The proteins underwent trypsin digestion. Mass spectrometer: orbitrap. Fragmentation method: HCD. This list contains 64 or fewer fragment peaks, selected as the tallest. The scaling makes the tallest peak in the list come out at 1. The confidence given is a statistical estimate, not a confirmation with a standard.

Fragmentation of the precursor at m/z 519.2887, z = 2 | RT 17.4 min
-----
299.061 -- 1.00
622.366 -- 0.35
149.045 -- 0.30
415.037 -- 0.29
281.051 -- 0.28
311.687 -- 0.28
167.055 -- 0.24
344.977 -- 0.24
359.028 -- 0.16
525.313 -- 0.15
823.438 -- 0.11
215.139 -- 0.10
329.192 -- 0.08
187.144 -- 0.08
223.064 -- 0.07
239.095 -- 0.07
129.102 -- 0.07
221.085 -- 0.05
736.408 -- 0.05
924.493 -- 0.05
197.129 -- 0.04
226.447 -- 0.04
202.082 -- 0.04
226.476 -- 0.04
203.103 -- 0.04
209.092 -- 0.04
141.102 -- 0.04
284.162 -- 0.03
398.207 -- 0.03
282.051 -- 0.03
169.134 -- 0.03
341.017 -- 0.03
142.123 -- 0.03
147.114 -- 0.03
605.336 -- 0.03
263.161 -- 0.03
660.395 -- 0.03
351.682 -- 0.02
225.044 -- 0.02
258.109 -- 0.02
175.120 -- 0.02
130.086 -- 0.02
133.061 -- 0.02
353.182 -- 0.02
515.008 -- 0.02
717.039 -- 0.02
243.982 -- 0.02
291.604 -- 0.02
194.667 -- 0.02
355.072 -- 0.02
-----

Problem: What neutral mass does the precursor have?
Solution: Take the m/z, subtract 1.00728, multiply what remains by 2, and you get 1036.563 Da.

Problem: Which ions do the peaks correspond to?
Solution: 622.366 (y6); 311.687 (y6++); 525.313 (y5); 823.438 (y8); 215.139 (b2); 329.192 (y3); 187.144 (a2); 736.408 (y7); 924.493 (y9); 197.129 (b2-H2O); 284.162 (b3-H2O); 398.207 (b4-H2O); 605.336 (y6-NH3); 263.161 (y5++); 175.120 (y1)

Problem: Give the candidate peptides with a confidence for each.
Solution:
1) ITSNPPVPGR, probability 99%

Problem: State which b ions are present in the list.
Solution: b2.

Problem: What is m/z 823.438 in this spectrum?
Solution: The peak at m/z 823.438 belongs to y8, i.e. the last 8 residues (SNPPVPGR), charge 1+.